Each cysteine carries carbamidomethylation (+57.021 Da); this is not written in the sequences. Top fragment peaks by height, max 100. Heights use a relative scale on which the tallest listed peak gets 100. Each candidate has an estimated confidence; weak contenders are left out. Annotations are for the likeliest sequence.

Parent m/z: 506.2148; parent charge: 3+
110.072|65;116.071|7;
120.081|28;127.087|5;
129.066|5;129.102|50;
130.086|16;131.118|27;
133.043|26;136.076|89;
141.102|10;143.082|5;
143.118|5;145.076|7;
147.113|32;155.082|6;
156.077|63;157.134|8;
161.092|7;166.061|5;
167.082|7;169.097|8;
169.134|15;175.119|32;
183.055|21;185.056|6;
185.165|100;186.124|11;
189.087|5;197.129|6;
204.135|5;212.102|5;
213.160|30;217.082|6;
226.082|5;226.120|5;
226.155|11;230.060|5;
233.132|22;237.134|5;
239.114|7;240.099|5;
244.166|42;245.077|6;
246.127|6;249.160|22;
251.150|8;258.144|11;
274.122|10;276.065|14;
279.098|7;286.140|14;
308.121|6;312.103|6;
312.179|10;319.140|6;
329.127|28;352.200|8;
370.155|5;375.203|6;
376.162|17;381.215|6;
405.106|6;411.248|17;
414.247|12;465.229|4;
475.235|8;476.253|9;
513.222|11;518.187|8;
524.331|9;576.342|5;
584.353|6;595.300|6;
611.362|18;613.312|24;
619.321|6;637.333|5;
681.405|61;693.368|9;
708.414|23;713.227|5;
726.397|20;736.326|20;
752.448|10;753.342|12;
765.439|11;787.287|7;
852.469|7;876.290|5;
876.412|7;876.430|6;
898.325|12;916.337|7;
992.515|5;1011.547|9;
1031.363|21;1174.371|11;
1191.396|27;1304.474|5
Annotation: 156.077 [y1 +H] | 319.140 [y2 +Y] | 376.162 [y3 +G] | 513.222 [y4 +H] | 787.287 [y6 +CN] | 916.337 [y7 +E] | 1031.363 [y8 +D] | 1191.396 [y9 +C] | 1304.474 [y10 +L] | 213.160 [b2 +IV] | 898.325 [y7-H2O] | 1174.371 [y9-NH3] | 185.165 [a2] | 405.106 [internal CDE] | 110.072 [imm(H)] | 133.043 [imm(C(cam))] | 136.076 [imm(Y)]
Plausible peptides:
#1 IVLCDECNHGYH, almost certain, 99%
Modifications: only the fixed ones; Monoisotopic mass: 1515.6235 Da; Precursor error: -0.6 ppm; Explained intensity: 34%; Backbone bonds with an ion: 9 of 11; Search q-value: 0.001; Protein's organism: Spodoptera frugiperda; Observed mass: 1515.623 Da

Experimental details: Species listed for the study: Spodoptera frugiperda and Trichoplusia ni. The sample: strain: Sf21; material: cells; extract: tryptic peptides, high pH reversed-phase prefractionated; method: MaxQuant Andromeda peak list, HCD FTMS. Digestion: trypsin. Fragments with a clear isotope pattern were recalculated as singly charged ions.